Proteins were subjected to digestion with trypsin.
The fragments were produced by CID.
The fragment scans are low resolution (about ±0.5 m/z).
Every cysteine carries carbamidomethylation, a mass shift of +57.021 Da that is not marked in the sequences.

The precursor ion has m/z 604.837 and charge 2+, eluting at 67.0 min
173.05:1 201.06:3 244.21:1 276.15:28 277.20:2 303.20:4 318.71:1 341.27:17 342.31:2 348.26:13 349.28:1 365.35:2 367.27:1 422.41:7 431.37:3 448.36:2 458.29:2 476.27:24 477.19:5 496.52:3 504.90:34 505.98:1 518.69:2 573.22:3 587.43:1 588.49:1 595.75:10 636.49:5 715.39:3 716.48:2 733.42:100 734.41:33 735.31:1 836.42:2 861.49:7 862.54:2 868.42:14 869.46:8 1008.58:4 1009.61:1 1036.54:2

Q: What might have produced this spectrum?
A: SLFQPPPTPPK
Confidence: confident
Next best: none in contention

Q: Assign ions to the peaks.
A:
b2	201.06
y2	244.21
y3	341.27
b3	348.26
y8-H2O++	422.41
y8++	431.37
b4-H2O	458.29
b4	476.27
b4 13C	477.19
y9++	504.90
b5	573.22
precursor-H2O++	595.75
y6	636.49
y7-H2O	715.39
y7	733.42
y7 13C	734.41
y8	861.49
y8 13C	862.54
b8	868.42
b8 13C	869.46
y9	1008.58
y9 13C	1009.61

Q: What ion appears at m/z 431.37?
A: The m/z 431.37 peak is y8++, meaning the last 8 residues (QPPPTPPK), charge 2+.

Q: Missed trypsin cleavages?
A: None.

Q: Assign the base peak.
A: The ion observed at m/z 733.42 is y7. It represents the last 7 residues (PPPTPPK), charge 1+.